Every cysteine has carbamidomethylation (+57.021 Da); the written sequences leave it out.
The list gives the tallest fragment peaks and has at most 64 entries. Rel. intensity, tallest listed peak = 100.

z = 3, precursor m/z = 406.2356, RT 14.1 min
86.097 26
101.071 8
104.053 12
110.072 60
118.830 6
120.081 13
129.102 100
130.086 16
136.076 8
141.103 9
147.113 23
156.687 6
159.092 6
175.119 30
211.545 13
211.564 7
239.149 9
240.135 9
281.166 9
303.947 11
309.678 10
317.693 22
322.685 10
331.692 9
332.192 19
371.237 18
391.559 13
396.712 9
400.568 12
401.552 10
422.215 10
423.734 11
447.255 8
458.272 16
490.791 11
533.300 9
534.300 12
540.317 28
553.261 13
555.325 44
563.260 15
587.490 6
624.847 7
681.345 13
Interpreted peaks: y1 175.119, y3 371.237, y4 458.272, y5 555.325, y9++ 490.791, y10++ 540.317, b5++ 281.166, b6++ 331.692, b8++ 423.734, b4-NH3 447.255, b6-H2O++ 322.685, Imm-H 110.072
Possible peptides: {"HVRAPTPSPVR": "99%"}
Modified residues: none | Precursor error: +1.1 ppm | Backbone bonds with an ion: 7 of 10 | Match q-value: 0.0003 | From protein: Titin (Ttn, A2ASS6) | Protein positions: 294-304 | Order taken from the database: R3-P5, P9-V10

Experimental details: The analysed material came from Mus musculus. The protease here was trypsin. MS2 spectra: HCD, acquired on Q Exactive HF.